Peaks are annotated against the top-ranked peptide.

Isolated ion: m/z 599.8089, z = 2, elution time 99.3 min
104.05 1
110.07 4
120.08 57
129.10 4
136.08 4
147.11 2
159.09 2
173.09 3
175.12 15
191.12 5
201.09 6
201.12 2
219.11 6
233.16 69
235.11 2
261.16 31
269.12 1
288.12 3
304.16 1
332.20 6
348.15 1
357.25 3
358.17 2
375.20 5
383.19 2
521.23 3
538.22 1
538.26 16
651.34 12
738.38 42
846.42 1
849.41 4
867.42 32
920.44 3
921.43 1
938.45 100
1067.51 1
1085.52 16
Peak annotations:
- y1, 175.12
- y2, 304.16
- y3, 375.20
- y4, 538.26
- y5, 651.34
- y6, 738.38
- y7, 867.42
- y8, 938.45
- y9, 1085.52
- b2, 261.16
- b3, 332.20
- y3-NH3, 358.17
- y4-NH3, 521.23
- y7-H2O, 849.41
- y8-H2O, 920.44
- y8-NH3, 921.43
- y9-H2O, 1067.51
- a2, 233.16
- int AE-CO, 173.09
- int FA-CO, 191.12
- int AE, 201.09
- int SL, 201.12
- int FA, 219.11
- int YA, 235.11
- int AES, 288.12
- int FAE, 348.15
- immonium F, 120.08
- immonium Y, 136.08
Shortlist:
1. LFAESLYAER - 0.50
2. IFAESLYAER - 0.50
Measured neutral mass: 1197.603 Da

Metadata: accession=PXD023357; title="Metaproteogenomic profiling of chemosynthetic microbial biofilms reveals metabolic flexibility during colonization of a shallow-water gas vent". Experimental condition: organism: microbial mat metagenome (Epsilon- and Gammaproteobacteria); material: filamentous microbial biofilm; setting: shallow-water marine gas vent, about 3 m depth; extract: total protein, Laemmli buffer and urea, in-gel trypsin digest; method: label-free nanoLC-MS/MS, C18, Q Exactive HF, data-dependent acquisition. The proteins were cleaved with trypsin.